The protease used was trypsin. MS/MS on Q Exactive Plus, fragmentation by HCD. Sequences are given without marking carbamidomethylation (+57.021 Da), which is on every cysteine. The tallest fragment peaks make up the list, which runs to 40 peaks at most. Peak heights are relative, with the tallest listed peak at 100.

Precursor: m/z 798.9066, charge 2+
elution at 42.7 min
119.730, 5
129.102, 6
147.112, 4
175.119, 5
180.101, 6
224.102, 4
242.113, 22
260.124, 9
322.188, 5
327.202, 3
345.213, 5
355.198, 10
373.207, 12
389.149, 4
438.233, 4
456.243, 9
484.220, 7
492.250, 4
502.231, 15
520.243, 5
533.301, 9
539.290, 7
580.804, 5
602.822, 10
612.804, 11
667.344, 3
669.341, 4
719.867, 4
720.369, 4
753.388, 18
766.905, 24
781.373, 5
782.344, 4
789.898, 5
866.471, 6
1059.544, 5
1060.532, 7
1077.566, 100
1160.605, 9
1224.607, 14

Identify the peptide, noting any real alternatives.
GTTLM[+15.9949]PNIGYGSNKK (0.99)

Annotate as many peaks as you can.
1077.566 y10, 766.905 p-64^2, 242.113 b3-18, 753.388 y7, 502.231 b5-18, 1224.607 y11, 373.207 b4, 612.804 y11^2, 355.198 b4-18, 1160.605 y11-64, 456.243 b5-64, 260.124 b3, 533.301 y5, 1060.532 y10-17, 539.290 y10^2, 866.471 y8, 129.102 y1-18, 580.804 y11-64^2, 345.213 a4, 520.243 b5, 789.898 p-18^2, 492.250 a5, 147.112 y1, 720.369 y13^2 isotope, 719.867 y13^2, 669.341 y12^2, 667.344 b7-64

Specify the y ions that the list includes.
y1, y5, y7, y8, y10, y11, y12 and y13.